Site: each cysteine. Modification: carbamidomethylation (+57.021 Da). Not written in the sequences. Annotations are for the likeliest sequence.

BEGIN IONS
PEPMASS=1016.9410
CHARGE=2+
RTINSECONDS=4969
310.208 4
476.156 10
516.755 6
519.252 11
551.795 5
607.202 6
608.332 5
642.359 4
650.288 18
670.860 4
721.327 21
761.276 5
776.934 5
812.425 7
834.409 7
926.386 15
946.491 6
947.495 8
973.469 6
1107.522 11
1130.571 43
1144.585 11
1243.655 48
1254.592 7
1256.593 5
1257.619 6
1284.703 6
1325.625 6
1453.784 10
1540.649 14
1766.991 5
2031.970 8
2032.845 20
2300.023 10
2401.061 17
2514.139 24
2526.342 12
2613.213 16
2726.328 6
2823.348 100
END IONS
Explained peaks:
721.327: y6
650.288: y5
519.252: y4
1107.522: y9
476.156: b5
947.495: y8
834.409: y7
1254.592: y10
1325.625: y11
607.202: b6
761.276: b8-H2O
Match: DSDASMTAFCLIAMQESR (firm)
Mods: only the fixed ones; Intensity explained: 20%; Bonds covered: 10 of 17

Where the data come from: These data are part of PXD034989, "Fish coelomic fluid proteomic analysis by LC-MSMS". For digestion, trypsin was used. Data acquired on timsTOF Pro.